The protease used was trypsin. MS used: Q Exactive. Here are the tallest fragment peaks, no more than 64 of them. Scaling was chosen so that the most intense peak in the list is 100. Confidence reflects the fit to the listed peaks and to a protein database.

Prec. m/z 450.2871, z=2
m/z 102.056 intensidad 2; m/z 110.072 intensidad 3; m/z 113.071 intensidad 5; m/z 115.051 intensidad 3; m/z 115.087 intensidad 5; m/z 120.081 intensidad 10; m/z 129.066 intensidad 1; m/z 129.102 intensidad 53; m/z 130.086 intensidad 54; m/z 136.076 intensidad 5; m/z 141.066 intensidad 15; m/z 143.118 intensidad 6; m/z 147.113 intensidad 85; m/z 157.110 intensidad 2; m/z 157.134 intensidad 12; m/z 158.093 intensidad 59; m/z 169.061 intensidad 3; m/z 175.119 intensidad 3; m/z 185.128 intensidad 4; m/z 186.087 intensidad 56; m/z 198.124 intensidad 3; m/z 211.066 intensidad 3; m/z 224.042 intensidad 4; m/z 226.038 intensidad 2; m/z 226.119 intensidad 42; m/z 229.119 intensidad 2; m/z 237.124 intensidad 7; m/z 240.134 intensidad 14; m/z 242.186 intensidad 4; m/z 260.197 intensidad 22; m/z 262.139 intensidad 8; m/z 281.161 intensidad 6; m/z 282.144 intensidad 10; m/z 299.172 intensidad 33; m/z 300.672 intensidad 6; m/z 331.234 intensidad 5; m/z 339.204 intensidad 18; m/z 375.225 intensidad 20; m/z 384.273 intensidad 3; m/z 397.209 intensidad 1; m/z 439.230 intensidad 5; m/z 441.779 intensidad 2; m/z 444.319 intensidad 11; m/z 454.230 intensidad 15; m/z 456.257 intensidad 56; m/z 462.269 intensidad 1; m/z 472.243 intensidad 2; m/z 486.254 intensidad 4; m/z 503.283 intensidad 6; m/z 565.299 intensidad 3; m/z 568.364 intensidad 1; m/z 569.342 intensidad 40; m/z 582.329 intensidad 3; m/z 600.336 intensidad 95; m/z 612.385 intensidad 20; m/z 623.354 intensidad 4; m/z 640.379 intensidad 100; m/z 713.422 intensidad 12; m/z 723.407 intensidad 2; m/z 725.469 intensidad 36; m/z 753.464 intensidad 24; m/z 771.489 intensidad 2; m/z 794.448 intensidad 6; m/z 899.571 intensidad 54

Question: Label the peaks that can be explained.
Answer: y1+ +K 147.11, y2+ +I 260.20, y3+ +A 331.23, y4+ +I 444.32, b4+ 456.26, b5+ +I 569.34, b6+ +A 640.38, b7+ +I 753.46, y1-H2O+ 129.10, y1-NH3+ 130.09, y2-H2O+ 242.19, b4-NH3+ 439.23, b6-NH3+ 623.35, a6+ 612.39, a7+ 725.47, parent-NH3++ 441.78, parent+ 899.57, int(AL-CO) 157.13, int(AL) 185.13, int(LD) 229.12

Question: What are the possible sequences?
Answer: RALDIAIK (0.99)

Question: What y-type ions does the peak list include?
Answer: y1, y2, y3 and y4.

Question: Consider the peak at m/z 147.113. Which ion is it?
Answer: The peak at m/z 147.113 is assigned to y1+, which represents the last residue (K), charge 1+.